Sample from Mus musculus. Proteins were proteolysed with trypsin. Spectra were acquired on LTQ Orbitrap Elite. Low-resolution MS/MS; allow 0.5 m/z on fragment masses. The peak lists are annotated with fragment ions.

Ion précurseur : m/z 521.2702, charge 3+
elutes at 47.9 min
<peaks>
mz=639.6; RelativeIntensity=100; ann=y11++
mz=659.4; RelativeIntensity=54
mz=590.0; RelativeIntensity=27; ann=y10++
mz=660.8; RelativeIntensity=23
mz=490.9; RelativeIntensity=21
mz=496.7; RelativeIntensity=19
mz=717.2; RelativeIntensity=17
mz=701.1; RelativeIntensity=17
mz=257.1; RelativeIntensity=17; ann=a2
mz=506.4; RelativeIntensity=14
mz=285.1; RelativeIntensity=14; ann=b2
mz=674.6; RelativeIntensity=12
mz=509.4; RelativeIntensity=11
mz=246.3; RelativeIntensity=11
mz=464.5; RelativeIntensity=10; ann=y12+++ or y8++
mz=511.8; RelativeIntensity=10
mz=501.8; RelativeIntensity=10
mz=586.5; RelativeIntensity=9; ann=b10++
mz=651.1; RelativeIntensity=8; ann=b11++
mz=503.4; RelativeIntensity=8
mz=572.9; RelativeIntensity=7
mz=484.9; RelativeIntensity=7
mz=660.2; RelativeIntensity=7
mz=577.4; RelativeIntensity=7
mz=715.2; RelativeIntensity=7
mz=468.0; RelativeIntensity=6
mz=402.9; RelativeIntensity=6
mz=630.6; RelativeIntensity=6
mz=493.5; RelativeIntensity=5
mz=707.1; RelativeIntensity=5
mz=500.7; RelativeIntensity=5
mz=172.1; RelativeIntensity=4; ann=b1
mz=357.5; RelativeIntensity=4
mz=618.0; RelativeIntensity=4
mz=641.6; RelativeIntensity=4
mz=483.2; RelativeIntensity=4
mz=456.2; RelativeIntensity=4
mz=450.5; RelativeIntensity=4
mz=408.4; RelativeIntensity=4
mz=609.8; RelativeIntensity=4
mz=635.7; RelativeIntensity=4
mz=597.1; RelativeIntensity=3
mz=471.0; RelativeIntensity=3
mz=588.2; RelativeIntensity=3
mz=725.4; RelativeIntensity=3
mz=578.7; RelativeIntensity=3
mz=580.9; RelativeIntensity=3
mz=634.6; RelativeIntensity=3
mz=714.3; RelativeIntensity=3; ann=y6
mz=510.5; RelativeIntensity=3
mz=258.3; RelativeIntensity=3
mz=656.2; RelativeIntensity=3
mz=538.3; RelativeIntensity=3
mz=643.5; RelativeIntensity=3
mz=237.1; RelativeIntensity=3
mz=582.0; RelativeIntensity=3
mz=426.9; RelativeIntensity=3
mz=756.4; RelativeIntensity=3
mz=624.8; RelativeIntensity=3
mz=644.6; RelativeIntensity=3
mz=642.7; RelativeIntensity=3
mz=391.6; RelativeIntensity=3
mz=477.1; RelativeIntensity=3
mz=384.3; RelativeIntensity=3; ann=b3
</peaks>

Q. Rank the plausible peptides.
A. (cam)-NLVHIITHGEEKD
Estimated probability: 0.85
Alternatives: none of these [0.15]

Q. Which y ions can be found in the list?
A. y6, y10 and y11.

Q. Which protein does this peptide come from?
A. Myosin regulatory light chain 2, ventricular/cardiac muscle isoform (Myl2, P51667), residues 154 to 166.

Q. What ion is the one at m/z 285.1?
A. What appears at m/z 285.1 is b2, namely the first 2 residues (NL), charge 1+.